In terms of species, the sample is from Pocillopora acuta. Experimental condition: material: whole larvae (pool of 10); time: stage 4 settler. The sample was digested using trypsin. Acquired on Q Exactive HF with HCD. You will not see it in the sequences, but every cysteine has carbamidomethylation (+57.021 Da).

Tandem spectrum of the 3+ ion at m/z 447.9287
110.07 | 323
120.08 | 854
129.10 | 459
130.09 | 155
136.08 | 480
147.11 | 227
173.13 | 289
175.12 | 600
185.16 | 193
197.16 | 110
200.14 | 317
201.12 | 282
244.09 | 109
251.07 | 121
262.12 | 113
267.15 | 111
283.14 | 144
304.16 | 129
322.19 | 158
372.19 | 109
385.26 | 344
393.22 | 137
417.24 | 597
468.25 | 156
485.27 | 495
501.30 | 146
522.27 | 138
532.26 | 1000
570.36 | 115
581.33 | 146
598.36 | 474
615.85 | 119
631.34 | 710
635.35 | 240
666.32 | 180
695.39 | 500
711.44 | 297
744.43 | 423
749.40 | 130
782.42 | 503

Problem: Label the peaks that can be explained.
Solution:
175.12,y1
304.16,y2
417.24,y3
631.34,y5
744.43,y6
372.19,b3
485.27,b4
598.36,b5
711.44,b6
468.25,b4-17
581.33,b5-17
570.36,a5
244.09,internal-EN

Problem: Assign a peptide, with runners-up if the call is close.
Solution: KENLLLVDLER [99%]

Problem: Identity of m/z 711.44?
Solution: The peak at m/z 711.44 is the ion b6, which here means the first 6 residues (KENLLL), charge 1+.

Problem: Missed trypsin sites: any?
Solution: After K1; 1 in total.

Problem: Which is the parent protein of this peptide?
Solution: Uncharacterized protein (pdam_00015710, A0A3M6TVH5, Pocillopora damicornis), residues 83 to 93.

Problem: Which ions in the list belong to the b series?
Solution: b3, b4, b5 and b6.